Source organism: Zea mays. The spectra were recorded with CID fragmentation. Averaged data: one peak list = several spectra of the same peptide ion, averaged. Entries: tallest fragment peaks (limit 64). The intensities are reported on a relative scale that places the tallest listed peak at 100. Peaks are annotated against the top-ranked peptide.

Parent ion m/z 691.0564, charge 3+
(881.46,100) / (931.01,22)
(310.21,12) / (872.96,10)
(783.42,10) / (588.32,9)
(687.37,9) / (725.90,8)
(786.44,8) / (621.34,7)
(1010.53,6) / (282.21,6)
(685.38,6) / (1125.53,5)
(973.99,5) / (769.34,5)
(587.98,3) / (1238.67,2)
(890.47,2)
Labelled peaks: 687.37 is y6+; 786.44 is y7+ +V; 1010.53 is y9+ +HS; 1125.53 is y10+ +D; 1238.67 is y11+ +I; 725.90 is y13++ +LV; 783.42 is y14++ +D; 881.46 is y16++ +PV; 587.98 is y16+++; 931.01 is y17++ +V; 310.21 is b3+ +PLV; 621.34 is b6+ +PVD; 872.96 is y16-NH3++; 282.21 is a3+; 685.38 is p-NH3+++
Shortlist:
  PLVPVDLVIDHSVQVDVAR (confidence 0.99)
Mods: none; Chemical formula: C93H155N25O28; Calculated monoisotopic mass: 2070.1473 Da; Explained intensity: 91%; Stretches of unproven order: P1-L2, P4-V5, L7-V8, H11-S12, Q14-R19